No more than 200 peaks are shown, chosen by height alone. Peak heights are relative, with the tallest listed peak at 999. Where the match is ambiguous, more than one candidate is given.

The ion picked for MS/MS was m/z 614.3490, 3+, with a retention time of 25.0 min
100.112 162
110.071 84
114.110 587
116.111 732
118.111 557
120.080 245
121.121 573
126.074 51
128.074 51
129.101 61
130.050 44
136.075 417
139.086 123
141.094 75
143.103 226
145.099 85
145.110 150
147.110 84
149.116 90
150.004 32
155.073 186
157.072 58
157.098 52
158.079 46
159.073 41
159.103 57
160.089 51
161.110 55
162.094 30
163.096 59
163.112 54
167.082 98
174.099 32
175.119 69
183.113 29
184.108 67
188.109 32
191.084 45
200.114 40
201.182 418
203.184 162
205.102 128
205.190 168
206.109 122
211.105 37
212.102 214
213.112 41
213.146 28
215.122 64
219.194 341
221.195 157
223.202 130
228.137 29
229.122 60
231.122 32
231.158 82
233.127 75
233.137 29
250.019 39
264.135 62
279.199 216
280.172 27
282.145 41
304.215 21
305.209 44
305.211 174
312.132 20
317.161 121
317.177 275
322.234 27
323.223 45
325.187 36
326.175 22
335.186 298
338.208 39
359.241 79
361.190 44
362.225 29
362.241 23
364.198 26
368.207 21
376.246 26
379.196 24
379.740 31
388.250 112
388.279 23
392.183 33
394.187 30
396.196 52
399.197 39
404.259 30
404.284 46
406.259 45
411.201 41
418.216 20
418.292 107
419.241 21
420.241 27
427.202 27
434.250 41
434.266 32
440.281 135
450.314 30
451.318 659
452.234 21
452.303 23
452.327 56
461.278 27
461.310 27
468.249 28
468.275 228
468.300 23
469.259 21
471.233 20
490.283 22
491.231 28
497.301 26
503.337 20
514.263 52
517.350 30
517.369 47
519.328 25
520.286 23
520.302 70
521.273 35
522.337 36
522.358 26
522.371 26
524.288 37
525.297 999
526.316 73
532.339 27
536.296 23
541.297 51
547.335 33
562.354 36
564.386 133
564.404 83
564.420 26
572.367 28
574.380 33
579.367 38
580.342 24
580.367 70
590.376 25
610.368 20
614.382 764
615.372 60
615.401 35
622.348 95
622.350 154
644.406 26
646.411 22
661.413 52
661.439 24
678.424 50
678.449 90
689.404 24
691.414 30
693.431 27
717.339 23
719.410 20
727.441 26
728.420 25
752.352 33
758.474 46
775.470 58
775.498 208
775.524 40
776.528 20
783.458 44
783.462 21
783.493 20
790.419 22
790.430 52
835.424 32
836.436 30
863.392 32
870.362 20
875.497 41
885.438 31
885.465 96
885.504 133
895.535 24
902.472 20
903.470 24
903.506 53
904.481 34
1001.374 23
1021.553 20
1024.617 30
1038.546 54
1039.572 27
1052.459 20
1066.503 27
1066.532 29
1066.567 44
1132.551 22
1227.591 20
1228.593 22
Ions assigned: y(1) +K(itraq8) 451.318; y(2) +L 564.404; y(3) +N 678.449; y(4) +P 775.498; y(4)^2 388.250; b(1) +(itraq8)-Y 468.275; b(2) +G 525.297; b(3) +P 622.350; b(4) +P 719.410; b(7) +PSY 1066.567; y(3)-17 661.413; y(4)-17 758.474; y(4)-17^2 379.740; y(5)-17^2 461.278; b(6)-18 885.465; a(1) 440.281; a(2) 497.301; int PPS-18 264.135; int PPS 282.145; int PNL 325.187; int PPPS 379.196; imm. Y 136.075; cleaved tag 305.211; reporter 114.110; reporter 116.111; reporter 118.111; reporter 121.121
Shortlist: {"(itraq8)-YGPPPSYPNLK(itraq8)": "99%"}
PTMs: an iTRAQ 8-plex tag on the N-terminus and an iTRAQ 8-plex tag on K11; Elemental formula: C73[13C]14H133N19[15N]2O22; Precursor error: -5.0 ppm; Explained intensity: 37%; Bonds covered: 8 of 10; Source protein: PSP proline-rich domain-containing protein (SF3B2, A0ABI8ART7); Location: 640-650; Residues whose order the peaks leave open: P5-Y7

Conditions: Organism: Felis catus. Recorded for this sample: time: 7 days post-infection. Digested with trypsin. The spectra were recorded on TripleTOF 5600.